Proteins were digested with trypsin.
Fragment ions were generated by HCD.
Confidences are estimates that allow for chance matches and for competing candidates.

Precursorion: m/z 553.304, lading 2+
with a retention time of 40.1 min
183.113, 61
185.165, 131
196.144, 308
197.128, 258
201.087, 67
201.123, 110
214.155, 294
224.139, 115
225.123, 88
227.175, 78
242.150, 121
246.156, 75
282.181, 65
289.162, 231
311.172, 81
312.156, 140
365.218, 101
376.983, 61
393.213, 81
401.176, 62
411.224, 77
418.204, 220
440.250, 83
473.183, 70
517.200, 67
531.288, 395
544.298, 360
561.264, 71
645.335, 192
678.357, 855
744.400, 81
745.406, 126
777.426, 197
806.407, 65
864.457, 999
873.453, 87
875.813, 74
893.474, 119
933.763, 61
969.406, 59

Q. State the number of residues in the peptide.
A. Length: 9 residues.

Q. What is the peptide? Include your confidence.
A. QLSVFLENR (0.99)

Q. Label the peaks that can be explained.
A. 864.457 -> y7, 678.357 -> y5, 531.288 -> y4, 544.298 -> precursor-H2O++, 214.155 -> a2, 289.162 -> y2, 418.204 -> y3, 777.426 -> y6, 312.156 -> b3-NH3, 242.150 -> b2, 224.139 -> b2-H2O, 201.123 -> LS internal, 225.123 -> b2-NH3, 311.172 -> b3-H2O, 411.224 -> b4-NH3, 401.176 -> y3-NH3, 183.113 -> LS-H2O internal